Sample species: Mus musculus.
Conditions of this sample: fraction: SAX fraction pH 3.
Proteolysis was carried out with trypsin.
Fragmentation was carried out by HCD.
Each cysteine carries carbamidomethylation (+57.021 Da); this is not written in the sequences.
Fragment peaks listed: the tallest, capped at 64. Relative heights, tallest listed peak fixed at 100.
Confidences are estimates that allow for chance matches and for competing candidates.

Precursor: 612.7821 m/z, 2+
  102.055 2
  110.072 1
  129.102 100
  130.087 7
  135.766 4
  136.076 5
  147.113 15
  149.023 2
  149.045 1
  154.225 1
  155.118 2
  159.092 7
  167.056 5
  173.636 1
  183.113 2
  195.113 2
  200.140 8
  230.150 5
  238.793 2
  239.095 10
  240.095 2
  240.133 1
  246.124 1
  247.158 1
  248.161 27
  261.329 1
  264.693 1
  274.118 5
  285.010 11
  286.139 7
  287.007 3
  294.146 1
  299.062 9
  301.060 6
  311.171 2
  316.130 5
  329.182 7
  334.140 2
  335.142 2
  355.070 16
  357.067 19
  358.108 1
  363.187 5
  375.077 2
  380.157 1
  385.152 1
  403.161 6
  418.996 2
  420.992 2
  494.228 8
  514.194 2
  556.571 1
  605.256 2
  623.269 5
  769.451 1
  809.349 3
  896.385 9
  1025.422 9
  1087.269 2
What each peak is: 129.102 y1-H2O; 248.161 y2; 147.113 y1; 1025.422 y8; 896.385 y7; 494.228 y4; 200.140 b2; 159.092 imm(W); 329.182 b3; 130.087 y1-NH3; 403.161 int. ESW; 230.150 y2-H2O; 363.187 y3; 623.269 y5; 809.349 y6; 311.171 b3-H2O; 102.055 imm(E); 605.256 y5-H2O; 183.113 b2-NH3; 385.152 int. ESW-H2O
Possible peptides: {"AKESWEMDTK": "99%"}
Mods: none; Monoisotopic mass: 1223.5492 Da; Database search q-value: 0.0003; From protein: Peptidyl-prolyl cis-trans isomerase FKBP5 (Fkbp5, Q64378); Position in protein: 253-262; Neutral mass: 1223.550 Da